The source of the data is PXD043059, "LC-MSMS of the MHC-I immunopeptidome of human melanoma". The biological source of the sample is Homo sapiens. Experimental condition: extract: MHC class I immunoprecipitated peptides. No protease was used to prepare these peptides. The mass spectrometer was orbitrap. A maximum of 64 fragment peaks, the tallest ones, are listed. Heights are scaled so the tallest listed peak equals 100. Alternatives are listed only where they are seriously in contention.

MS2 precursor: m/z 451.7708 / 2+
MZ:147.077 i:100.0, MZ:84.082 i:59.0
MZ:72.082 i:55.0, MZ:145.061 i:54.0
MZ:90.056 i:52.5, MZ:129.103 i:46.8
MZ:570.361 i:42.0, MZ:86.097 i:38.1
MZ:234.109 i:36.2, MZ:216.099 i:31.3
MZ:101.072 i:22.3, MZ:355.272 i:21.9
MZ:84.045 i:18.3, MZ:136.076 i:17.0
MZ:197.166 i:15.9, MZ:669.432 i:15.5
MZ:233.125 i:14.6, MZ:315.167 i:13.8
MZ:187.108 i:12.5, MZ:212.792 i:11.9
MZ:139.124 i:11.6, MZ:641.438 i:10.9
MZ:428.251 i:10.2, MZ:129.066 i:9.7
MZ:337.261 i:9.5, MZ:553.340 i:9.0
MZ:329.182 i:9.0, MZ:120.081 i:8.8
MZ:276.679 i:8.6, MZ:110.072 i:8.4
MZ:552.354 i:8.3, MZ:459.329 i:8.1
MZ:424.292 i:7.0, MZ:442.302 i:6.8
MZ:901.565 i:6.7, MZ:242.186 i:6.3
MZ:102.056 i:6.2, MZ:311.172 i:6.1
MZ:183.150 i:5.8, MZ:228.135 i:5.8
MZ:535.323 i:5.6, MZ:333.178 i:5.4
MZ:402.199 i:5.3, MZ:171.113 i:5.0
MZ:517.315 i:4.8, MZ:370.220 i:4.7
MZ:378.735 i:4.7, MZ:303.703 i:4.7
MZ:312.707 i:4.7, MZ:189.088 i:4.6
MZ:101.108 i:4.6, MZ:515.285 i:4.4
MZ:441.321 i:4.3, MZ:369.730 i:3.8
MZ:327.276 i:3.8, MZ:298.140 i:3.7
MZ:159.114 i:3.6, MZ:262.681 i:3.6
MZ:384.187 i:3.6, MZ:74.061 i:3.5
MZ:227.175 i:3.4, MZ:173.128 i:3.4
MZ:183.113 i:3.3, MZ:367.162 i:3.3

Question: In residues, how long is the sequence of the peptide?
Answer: Residues: 9.

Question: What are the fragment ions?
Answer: y1 +A (90.056); y2 +G (147.077); y3 +S (234.109); y4 +V (333.178); b2 +KL (242.186); b3 +L (355.272); b4 +S (442.302); b5 +Q (570.361); b6 +V (669.432); b7²⁺ +S (378.735); y2-H2O (129.066); y3-H2O (216.099); y4-H2O (315.167); b3-H2O (337.261); b4-H2O (424.292); b5-H2O (552.354); b5-NH3 (553.340); b5-H2O²⁺ (276.679); b7-H2O²⁺ (369.730); b7-NH3²⁺ (370.220); a1 (101.108); a3 (327.276); a6 (641.438); internal SG (145.061); internal VS-CO (159.114); internal VS (187.108); internal LL (227.175); internal QV (228.135); internal LSQ-H2O (311.172); internal LSQ (329.182); internal SQVS (402.199); internal LSQV (428.251); imm V (72.082); imm Q-NH3 (84.045); imm K-NH3 (84.082); imm L/I (86.097); imm Q (101.072)

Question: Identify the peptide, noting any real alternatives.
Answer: {"KLLSQVSGA": "very high, 99%"}

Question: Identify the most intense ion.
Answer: Ion y2 is the peak at m/z 147.077: the last 2 residues (GA), charge 1+.

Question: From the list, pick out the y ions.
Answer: y1, y2, y3 and y4.